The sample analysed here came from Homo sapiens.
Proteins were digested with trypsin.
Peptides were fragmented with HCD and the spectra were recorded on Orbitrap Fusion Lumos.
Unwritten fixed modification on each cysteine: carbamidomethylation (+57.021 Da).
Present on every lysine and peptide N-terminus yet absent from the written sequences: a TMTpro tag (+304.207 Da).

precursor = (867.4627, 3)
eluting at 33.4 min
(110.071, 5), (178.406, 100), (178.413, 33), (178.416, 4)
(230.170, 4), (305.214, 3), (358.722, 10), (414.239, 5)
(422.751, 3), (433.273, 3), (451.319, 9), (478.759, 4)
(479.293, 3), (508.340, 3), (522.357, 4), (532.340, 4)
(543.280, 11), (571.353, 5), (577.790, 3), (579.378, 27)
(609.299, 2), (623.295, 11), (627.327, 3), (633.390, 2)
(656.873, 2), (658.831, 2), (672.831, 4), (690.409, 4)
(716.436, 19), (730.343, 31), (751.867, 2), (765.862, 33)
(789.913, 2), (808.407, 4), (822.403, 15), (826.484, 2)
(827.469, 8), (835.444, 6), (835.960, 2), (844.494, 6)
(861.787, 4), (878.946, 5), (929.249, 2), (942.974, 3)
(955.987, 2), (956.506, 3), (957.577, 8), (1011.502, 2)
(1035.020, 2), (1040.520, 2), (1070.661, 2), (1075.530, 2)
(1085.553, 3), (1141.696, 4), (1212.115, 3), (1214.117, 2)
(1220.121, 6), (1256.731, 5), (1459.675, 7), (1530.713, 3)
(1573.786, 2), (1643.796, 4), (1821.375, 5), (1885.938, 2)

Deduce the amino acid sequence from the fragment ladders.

Precursor m/z 867.4627 at 3+ works out to 2599.366 Da neutral mass.

y series read C-terminus first; origin at water plus a proton (19.018):
y1 451.319: +432.301 = K(+304.21)
y2 522.357: +71.038 = A
y3 579.378: +57.021 = G
y4 716.436: +137.058 = H
y5 844.494: +128.058 = Q
y6 957.577: +113.083 = L/I
y7 1070.661: +113.084 = L/I
y8 1141.696: +71.035 = A
y9 1256.731: +115.035 = D
Remaining mass between the last y ion and MH+: 1343.64 = an unresolved gap

Beginning at a proton (1.007), read the b ions from the N-terminus:
b ion 433.273: +432.266 = possibly Q, or A + G, after taking off the terminal +304.21 (order not shown)
b ion 532.340: +99.067 = V
b ion 633.390: +101.050 = T
b ion 690.409: +57.019 = G
b ion 827.469: +137.060 = H
b ion 956.506: +129.037 = E
b ion 1085.553: +129.047 = E
b ion 1459.675: +374.122 = an unresolved gap
b ion 1530.713: +71.038 = A
b ion 1643.796: +113.083 = L/I

Joining the ladders at b 1085.553 and y 1256.731: 259.10 = possibly C(+57.02) + V, or M + Q (order not shown)

Partial sequence: [432.266 Da]VTGHEE[259.10 Da]DALLQHGAK. Leu and Ile weigh the same, so both are written L.

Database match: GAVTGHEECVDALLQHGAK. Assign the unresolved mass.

432.266 Da is [TMTpro]-GA, whose residues add up to 432.266.
259.10 Da is C[Carbamidomethyl]V, whose residues add up to 259.099.
Peptide mass: 2599.367 Da (calculated).

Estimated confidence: secure, 99%
Annotation: 110.071: imm. H, 305.214: intact tag, 358.722: y4 2+, 414.239: b6 2+, 422.751: y5 2+, 433.273: b2, 451.319: y1, 478.759: b7 2+, 479.293: y6 2+, 522.357: y2, 532.340: b3, 543.280: b8 2+, 571.353: y8 2+, 579.378: y3, 623.295: b9 2+, 633.390: b4, 672.831: b10 2+, 690.409: b5, 716.436: y4, 730.343: b11 2+, 765.862: b12 2+, 822.403: b13 2+, 827.469: b6, 844.494: y5, 861.787: prec-NH3 3+, 878.946: b14 2+, 942.974: b15 2+, 955.987: y14 2+, 956.506: b7, 957.577: y6, 1011.502: b16 2+, 1035.020: y16 2+, 1070.661: y7, 1075.530: b18 2+, 1085.553: b8, 1141.696: y8, 1256.731: y9, 1459.675: b11, 1530.713: b12, 1643.796: b13